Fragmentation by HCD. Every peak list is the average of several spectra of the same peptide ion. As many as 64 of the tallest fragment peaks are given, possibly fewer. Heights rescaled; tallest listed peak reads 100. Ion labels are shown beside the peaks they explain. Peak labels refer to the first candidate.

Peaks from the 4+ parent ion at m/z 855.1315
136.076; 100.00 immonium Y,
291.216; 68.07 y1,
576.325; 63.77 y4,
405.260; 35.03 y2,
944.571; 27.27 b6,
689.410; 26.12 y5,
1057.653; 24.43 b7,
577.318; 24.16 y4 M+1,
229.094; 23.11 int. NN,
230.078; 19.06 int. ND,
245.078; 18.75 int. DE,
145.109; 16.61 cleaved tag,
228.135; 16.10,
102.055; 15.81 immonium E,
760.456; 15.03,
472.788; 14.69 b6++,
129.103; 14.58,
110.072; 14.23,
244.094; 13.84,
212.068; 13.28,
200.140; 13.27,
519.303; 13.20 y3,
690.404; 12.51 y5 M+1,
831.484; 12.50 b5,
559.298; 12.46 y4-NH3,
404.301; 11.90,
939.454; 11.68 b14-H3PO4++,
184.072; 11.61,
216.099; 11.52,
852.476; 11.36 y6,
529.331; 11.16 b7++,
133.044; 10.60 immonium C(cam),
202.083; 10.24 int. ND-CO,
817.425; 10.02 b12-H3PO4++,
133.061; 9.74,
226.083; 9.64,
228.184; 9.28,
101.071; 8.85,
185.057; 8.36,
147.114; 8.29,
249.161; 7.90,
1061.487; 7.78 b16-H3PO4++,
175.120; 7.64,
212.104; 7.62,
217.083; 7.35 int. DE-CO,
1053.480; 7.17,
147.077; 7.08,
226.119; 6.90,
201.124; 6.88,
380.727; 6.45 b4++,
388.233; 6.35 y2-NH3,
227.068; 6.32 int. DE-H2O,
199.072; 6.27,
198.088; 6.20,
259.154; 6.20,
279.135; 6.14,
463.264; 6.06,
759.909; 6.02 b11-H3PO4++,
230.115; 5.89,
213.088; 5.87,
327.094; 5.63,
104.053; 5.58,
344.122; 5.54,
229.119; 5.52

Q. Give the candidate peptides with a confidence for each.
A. [iTRAQ4plex]-LK[iTRAQ4plex]DDALLYS[Phospho]NDDEDEDEGC[Carbamidomethyl]YLGNNK[iTRAQ4plex]
Probability: 99%
Other candidates: n/a

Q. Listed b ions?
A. b4, b5, b6 and b7.